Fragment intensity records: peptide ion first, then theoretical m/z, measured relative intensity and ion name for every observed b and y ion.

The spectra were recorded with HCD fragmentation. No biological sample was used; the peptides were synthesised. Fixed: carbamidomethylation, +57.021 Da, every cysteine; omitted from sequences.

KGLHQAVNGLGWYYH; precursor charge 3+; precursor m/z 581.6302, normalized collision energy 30
{156.077, 999} = y1, {282.666, 190} = b5(2+), {299.208, 20} = b3, {318.185, 360} = b6(2+), {319.140, 320} = y2, {334.645, 20} = y4(2+), {367.719, 200} = b7(2+), {424.741, 140} = b8(2+),
{436.267, 120} = b4, {453.251, 400} = b9(2+), {482.203, 250} = y3, {509.793, 80} = b10(2+), {538.304, 60} = b11(2+), {564.325, 60} = b5, {631.344, 70} = b12(2+), {635.362, 200} = b6,
{668.283, 110} = y4, {712.875, 30} = b13(2+), {725.304, 669} = y5, {734.431, 150} = b7, {807.894, 30} = y14(2+), {838.388, 60} = y6, {848.474, 30} = b8, {895.410, 140} = y7,
{905.495, 210} = b9, {1009.453, 140} = y8, {1018.579, 20} = b10, {1075.601, 30} = b11

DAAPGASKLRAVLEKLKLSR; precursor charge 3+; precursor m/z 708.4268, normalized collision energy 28
{175.119, 55} = y1, {187.071, 363} = b2, {258.108, 145} = b3, {372.758, 18} = y6(2+), {503.330, 36} = y4, {616.414, 55} = y5, {625.864, 36} = b13(2+), {744.509, 18} = y6,
{754.433, 36} = b15(2+), {777.514, 18} = y13(2+), {810.975, 18} = b16(2+), {821.030, 91} = y14(2+), {856.549, 36} = y15(2+), {873.552, 18} = y7, {885.060, 127} = y16(2+), {933.586, 999} = y17(2+),
{969.105, 73} = y18(2+)

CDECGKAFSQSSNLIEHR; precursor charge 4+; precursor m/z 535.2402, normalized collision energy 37
{156.593, 40} = y2(2+), {175.119, 490} = y1, {276.065, 280} = b2, {277.656, 40} = y4(2+), {312.178, 859} = y2, {334.198, 30} = y5(2+), {405.107, 220} = b3, {411.149, 40} = b7(2+),
{441.220, 949} = y3, {484.684, 40} = b8(2+), {554.305, 999} = y4, {565.138, 50} = b4, {667.389, 290} = y5, {781.432, 280} = y6, {821.292, 110} = b7, {868.464, 150} = y7,
{955.496, 180} = y8, {968.360, 80} = b8, {1055.392, 50} = b9, {1170.586, 30} = y10

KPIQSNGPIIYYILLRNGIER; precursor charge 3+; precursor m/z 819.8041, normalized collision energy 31
{175.119, 476} = y1, {209.126, 48} = y3(2+), {226.155, 285} = b2, {339.239, 238} = b3, {554.330, 48} = b5, {588.310, 95} = y5, {705.399, 95} = y11(2+), {761.941, 95} = y12(2+),
{867.009, 285} = y14(2+), {895.520, 476} = y15(2+), {935.531, 143} = b9, {952.541, 333} = y16(2+), {996.057, 999} = y17(2+), {1048.615, 48} = b10, {1060.087, 999} = y18(2+), {1116.629, 666} = y19(2+),
{1165.155, 666} = y20(2+)

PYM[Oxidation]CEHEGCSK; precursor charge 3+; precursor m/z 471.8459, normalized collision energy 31
{147.113, 318} = y1, {234.145, 193} = y2, {261.123, 250} = b2, {359.153, 204} = y6(2+), {394.175, 79} = y3, {408.159, 91} = b3, {417.649, 79} = b6(2+), {451.197, 613} = y4,
{482.170, 102} = b7(2+), {503.689, 363} = y8(2+), {510.681, 57} = b8(2+), {577.207, 840} = y9(2+), {580.240, 636} = y5, {658.739, 999} = y10(2+), {697.232, 45} = b5, {717.298, 443} = y6,
{834.291, 45} = b6, {846.341, 204} = y7, {1006.372, 375} = y8

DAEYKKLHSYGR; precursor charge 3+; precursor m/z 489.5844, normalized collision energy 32
{175.119, 100} = y1, {187.071, 599} = b2, {232.140, 80} = y2, {310.151, 340} = y5(2+), {316.114, 290} = b3, {366.693, 80} = y6(2+), {395.204, 220} = y3, {430.741, 370} = y7(2+),
{479.177, 20} = b4, {482.236, 999} = y4, {493.259, 200} = b8(2+), {494.788, 569} = y8(2+), {536.775, 40} = b9(2+), {576.320, 849} = y9(2+), {619.295, 480} = y5, {640.841, 460} = y10(2+),
{646.817, 10} = b11(2+), {676.359, 50} = y11(2+), {732.379, 330} = y6, {735.367, 20} = b6, {848.451, 20} = b7, {860.474, 230} = y7, {988.569, 20} = y8

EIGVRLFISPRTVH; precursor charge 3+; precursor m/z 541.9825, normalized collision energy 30
{156.077, 410} = y1, {243.134, 70} = b2, {300.155, 20} = b3, {305.177, 60} = y5(2+), {348.693, 80} = y6(2+), {405.235, 30} = y7(2+), {408.242, 10} = b7(2+), {478.769, 20} = y8(2+),
{535.311, 20} = y9(2+), {555.325, 10} = b5, {609.347, 200} = y5, {613.362, 30} = y10(2+), {634.877, 20} = b11(2+), {662.896, 40} = y11(2+), {685.401, 70} = b12(2+), {691.407, 999} = y12(2+),
{696.379, 200} = y6, {734.935, 300} = b13(2+), {747.949, 80} = y13(2+), {809.463, 70} = y7, {815.477, 80} = b7, {928.561, 10} = b8, {956.531, 10} = y8

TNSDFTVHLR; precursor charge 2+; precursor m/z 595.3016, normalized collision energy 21
{175.119, 240} = y1, {216.098, 979} = b2, {288.203, 270} = y2, {303.130, 240} = b3, {386.727, 90} = y6(2+), {418.157, 360} = b4, {425.262, 629} = y3, {444.240, 40} = y7(2+),
{487.756, 809} = y8(2+), {524.330, 340} = y4, {544.778, 500} = y9(2+), {565.225, 140} = b5, {625.378, 639} = y5, {666.273, 80} = b6, {765.341, 70} = b7, {772.446, 500} = y6,
{887.473, 340} = y7, {902.400, 130} = b8, {974.505, 999} = y8, {1015.484, 120} = b9, {1088.548, 30} = y9

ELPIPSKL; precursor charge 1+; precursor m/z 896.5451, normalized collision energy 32
{243.134, 120} = b2, {260.197, 140} = y2, {340.187, 170} = b3, {347.229, 70} = y3, {444.282, 999} = y4, {453.271, 20} = b4, {557.366, 20} = y5, {654.419, 220} = y6,
{767.503, 20} = y7

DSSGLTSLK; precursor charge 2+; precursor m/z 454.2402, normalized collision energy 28
{147.113, 130} = y1, {203.066, 150} = b2, {260.197, 70} = y2, {281.184, 20} = y5(2+), {290.098, 10} = b3, {347.120, 30} = b4, {347.229, 150} = y3, {353.211, 30} = y7(2+),
{396.727, 20} = y8(2+), {448.277, 380} = y4, {460.204, 20} = b5, {561.361, 180} = y5, {618.382, 999} = y6, {705.414, 809} = y7, {792.446, 50} = y8